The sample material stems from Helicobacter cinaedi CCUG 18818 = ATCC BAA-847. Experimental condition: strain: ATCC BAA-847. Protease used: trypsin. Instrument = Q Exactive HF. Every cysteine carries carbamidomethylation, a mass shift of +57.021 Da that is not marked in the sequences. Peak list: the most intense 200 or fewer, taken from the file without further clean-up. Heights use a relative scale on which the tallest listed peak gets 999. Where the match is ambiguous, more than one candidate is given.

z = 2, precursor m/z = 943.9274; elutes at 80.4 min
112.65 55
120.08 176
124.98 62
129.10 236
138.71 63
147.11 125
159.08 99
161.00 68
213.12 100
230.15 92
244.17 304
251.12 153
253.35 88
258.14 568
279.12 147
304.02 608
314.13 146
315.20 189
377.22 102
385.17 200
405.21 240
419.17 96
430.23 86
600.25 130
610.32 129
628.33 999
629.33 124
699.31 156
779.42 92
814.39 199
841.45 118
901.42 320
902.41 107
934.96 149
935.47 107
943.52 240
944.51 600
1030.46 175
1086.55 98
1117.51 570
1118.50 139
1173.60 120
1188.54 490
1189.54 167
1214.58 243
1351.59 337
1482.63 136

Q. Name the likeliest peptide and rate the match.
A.
1. SAVFMYASESGEPTDAPK: confident, 99%

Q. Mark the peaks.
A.
| m/z | ion |
|---|---|
| 120.08 | imm(F) |
| 129.10 | y_1-H2O+ |
| 147.11 | y_1+ |
| 159.08 | b_2+ |
| 230.15 | a_3+ |
| 244.17 | y_2+ |
| 251.12 | FM-CO internal |
| 258.14 | b_3+ |
| 279.12 | FM internal |
| 314.13 | PTD internal |
| 315.20 | y_3+ |
| 377.22 | a_4+ |
| 385.17 | GEPT internal |
| 405.21 | b_4+ |
| 430.23 | y_4+ |
| 610.32 | y_6-H2O+ |
| 628.33 | y_6+ |
| 629.33 | y_6+ M+1 |
| 699.31 | b_6+ |
| 814.39 | y_8+ |
| 901.42 | y_9+ |
| 1030.46 | y_10+ |
| 1117.51 | y_11+ |
| 1188.54 | y_12+ |
| 1189.54 | y_12+ M+1 |
| 1351.59 | y_13+ |
| 1482.63 | y_14+ |

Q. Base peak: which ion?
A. You are looking at y_6+ at m/z 628.33, which corresponds to the last 6 residues (PTDAPK), charge 1+.

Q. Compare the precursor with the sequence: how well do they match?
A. The theoretical m/z is 943.9275, which gives an error of -0.1 ppm.

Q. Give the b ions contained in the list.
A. b2, b3, b4 and b6.

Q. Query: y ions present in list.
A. y1, y2, y3, y4, y6, y8, y9, y10, y11, y12, y13 and y14.